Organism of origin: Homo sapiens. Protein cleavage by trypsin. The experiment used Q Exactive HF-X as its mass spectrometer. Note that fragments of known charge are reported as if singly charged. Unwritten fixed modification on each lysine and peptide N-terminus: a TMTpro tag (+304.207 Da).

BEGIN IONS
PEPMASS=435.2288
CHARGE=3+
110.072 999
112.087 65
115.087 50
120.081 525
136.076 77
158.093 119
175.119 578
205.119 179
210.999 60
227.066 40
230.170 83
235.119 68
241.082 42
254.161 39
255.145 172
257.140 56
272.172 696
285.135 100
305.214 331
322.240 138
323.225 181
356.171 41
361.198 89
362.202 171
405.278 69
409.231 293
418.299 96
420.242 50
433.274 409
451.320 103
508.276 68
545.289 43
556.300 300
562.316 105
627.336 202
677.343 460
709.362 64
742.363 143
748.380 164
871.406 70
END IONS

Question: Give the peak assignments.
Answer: 175.12 y1+; 272.17 y2+; 409.23 y3+; 205.12 y3++; 556.30 y4+; 627.34 y5+; 742.36 y6+; 871.41 y7+; 433.27 b1+; 562.32 b2+; 677.34 b3+; 748.38 b4+; 158.09 y1-NH3+; 254.16 y2-H2O+; 255.15 y2-NH3+; 545.29 b2-NH3+; 405.28 a1+; 235.12 internal-HP; 257.14 internal-FH-CO; 285.14 internal-FH; 356.17 internal-AFH; 110.07 immonium H; 112.09 immonium R-NH3; 120.08 immonium F; 305.21 intact tag

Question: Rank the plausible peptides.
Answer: QEDAFHPR
How sure: high

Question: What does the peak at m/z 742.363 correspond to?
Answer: You are looking at y6+ at m/z 742.363, which corresponds to the last 6 residues (DAFHPR), charge 1+.